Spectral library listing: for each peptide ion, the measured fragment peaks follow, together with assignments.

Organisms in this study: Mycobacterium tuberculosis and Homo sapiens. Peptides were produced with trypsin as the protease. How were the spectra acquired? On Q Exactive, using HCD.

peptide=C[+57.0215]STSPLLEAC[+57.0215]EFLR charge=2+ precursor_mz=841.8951
	(1247.642; 100) <y10>
	(924.421; 53) <y7>
	(1037.505; 46) <y8>
	(795.379; 42) <y6>
	(331.106; 34) <b3-H2O>
	(248.069; 32) <b2>
	(133.043; 23) <a1>
	(1334.674; 20) <y11>
	(220.074; 20) <a2>
	(183.149; 19) <int PL-CO>
	(418.138; 18) <b4-H2O>
	(867.527; 18)
	(211.143; 18) <int PL>
	(1150.589; 17) <y9>
	(171.076; 16) <int ST-H2O>
	(175.118; 16) <y1>
	(349.116; 16) <b3>
	(724.342; 15) <y5>
	(1435.721; 12) <y12>
	(157.060; 12)
	(570.360; 11)
	(435.270; 11) <y3>
	(624.324; 10) <y10++>
	(230.058; 10) <b2-H2O>
	(313.095; 10)
	(400.127; 10)
	(585.268; 8)
	(298.175; 6) <int SPL>
	(324.227; 6) <int PLL>
	(401.111; 6)
	(111.055; 6)
	(564.312; 5) <y4>
	(966.596; 5)
	(325.186; 5)
	(375.168; 5)
	(358.141; 5)
	(175.053; 5)
	(472.189; 5)
	(288.202; 5) <y2>
	(262.085; 5) <int C[+57.0215]E-CO>
	(453.270; 5) <int PLLE>
	(390.143; 4)
	(373.115; 4)
	(212.102; 4)
	(200.139; 4)
	(240.097; 4)
	(382.117; 4)
	(129.066; 4)
	(436.148; 4) <b4>
	(202.064; 4)
	(906.411; 4) <y7-H2O>
	(185.091; 4) <int SP>
	(1079.680; 4)
	(138.632; 3)
	(203.048; 3)
	(280.164; 3) <int SPL-H2O>
	(268.128; 3)
	(138.620; 3)
	(139.050; 3)
	(391.126; 3)
	(314.075; 3)
	(424.255; 3)
	(290.079; 3) <int C[+57.0215]E>
	(189.087; 3) <int ST>
Assignment confidence: 99%